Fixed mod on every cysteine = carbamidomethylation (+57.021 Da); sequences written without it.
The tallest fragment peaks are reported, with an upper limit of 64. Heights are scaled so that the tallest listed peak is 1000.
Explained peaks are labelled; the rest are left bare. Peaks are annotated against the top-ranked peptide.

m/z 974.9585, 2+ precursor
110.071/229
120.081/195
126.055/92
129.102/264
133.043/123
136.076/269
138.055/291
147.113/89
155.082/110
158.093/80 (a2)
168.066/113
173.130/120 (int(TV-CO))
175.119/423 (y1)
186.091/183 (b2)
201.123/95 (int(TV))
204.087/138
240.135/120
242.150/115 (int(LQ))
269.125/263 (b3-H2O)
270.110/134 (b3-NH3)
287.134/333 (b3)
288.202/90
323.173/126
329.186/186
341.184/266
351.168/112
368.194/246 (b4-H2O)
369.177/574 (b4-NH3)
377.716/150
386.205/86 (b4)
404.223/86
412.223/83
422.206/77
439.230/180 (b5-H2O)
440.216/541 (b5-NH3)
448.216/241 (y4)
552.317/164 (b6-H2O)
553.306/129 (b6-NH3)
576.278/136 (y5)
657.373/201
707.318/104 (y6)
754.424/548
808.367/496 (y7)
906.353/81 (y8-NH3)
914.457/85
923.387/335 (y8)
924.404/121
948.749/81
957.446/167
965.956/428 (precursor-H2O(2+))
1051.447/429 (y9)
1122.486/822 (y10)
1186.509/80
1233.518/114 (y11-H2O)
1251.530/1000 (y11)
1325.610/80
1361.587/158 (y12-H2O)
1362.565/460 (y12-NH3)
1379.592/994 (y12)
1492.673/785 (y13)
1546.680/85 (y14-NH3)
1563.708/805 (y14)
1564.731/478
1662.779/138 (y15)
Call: QGTVALQEAQDTMQGTS[Formyl]R
Match probability: 0.70
Also possible: QGTVALQEAQDTMQGT[Formyl]SR, 0.15
Too few site-determining ions to place the modification firmly.
Protein's organism: Homo sapiens

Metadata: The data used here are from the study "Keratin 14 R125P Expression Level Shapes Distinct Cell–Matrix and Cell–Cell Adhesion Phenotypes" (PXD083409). Biological source: Homo sapiens. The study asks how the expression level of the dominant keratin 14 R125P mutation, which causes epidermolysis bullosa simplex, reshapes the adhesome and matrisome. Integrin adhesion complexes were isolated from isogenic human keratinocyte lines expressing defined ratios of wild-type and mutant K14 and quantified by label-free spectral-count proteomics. Experimental condition: material: integrin adhesion complexes from keratinocytes; time: 72 h culture; extract: DTBP-crosslinked integrin adhesion complex isolation, in-gel trypsin digestion. Proteins were proteolysed with trypsin. Recorded on Q Exactive HF.